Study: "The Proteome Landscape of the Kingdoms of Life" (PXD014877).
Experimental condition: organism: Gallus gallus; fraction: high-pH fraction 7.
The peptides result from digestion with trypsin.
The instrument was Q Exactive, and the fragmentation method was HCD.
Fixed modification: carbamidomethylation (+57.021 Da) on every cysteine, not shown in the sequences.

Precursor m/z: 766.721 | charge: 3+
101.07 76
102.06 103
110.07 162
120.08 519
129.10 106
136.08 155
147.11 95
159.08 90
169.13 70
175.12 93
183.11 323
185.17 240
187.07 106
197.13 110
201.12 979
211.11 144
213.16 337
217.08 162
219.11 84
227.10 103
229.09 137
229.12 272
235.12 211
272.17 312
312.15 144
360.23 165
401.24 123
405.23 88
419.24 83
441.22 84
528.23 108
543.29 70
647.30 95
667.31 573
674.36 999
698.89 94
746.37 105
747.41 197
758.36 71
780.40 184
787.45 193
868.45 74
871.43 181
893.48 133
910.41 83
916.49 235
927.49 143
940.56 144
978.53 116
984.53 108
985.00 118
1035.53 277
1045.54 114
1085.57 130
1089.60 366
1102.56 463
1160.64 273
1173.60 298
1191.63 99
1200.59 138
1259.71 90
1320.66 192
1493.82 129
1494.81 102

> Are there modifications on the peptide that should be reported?
No, none.

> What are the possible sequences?
EVTDTQMPHVAPVILPEMYK
ID confidence: secure
Next best: none found

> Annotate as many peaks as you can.
a2 at 201.12, y5 at 667.31, y9 at 1089.60, y18(2+) at 1035.53, y10 at 1160.64, b2 at 229.12, y13(2+) at 747.41, y6 at 780.40, imm H at 110.07, imm Y at 136.08, b3-18 at 312.15, b2-18 at 211.11, y16(2+) at 927.49, y7 at 893.48, y13 at 1493.82, y17(2+) at 985.00, b5-18 at 528.23, y1-18 at 129.10, a1 at 102.06, y1 at 147.11, y12(2+) at 698.89, y11 at 1259.71, y3 at 441.22, imm Q at 101.07, y15-17(2+) at 868.45
Likely also present: VLFAGEEIPASPFR [z=2] - y1 at 175.12, b2 at 213.16, b3 at 360.23, y3 at 419.24, y6 at 674.36, b7 at 746.37, y7 at 787.45, y8 at 916.49, y9 at 1045.54, y10 at 1102.56, y11 at 1173.60, y12 at 1320.66